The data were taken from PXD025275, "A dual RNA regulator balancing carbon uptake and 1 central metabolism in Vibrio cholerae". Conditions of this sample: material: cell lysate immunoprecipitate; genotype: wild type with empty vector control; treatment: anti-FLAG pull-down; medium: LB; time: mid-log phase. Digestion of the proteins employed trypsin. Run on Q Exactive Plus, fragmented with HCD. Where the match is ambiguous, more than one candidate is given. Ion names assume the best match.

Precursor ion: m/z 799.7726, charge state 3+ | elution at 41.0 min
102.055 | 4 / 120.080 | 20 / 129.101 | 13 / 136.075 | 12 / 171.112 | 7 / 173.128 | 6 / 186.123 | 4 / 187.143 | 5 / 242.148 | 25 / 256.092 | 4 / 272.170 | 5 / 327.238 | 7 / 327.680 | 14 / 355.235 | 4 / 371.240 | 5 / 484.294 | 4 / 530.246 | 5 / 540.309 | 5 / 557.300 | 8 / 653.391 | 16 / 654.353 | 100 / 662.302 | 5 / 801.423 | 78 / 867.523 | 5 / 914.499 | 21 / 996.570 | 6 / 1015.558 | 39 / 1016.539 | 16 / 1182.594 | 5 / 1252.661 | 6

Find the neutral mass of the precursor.
The expression (m/z − 1.00728) × 3 evaluates to 2396.296 Da.

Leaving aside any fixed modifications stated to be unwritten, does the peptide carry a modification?
No modifications to list.

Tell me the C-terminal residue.
Arginine, i.e. R.

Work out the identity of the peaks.
y2 +PR = 272.170 | y3 +V = 371.240 | y3^2 = 186.123 | y5 +GE = 557.300 | y6 +P = 654.353 | y6^2 = 327.680 | y7 +F = 801.423 | y8 +L = 914.499 | y9 +T = 1015.558 | b2 +VA = 171.112 | b3 +A = 242.148 | b4 +I = 355.235 | b6 +QG = 540.309 | b7 +I = 653.391 | b9 +TL = 867.523 | b10 +E = 996.570 | a4 = 327.238 | Imm-E = 102.055 | Imm-F = 120.080

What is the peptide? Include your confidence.
VAAIQGITLEGESITLFPGEVPR
Reliability: high
Competing matches: n/a

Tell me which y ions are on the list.
y2, y3, y5, y6, y7, y8 and y9.

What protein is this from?
YcjX family protein (VC_1306, Q9KSF0), residues 388 to 410.

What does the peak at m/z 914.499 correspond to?
m/z 914.499 = y8; the last 8 residues (LFPGEVPR), charge 1+.

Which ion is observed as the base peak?
You are looking at y6 at m/z 654.353, which corresponds to the last 6 residues (PGEVPR), charge 1+.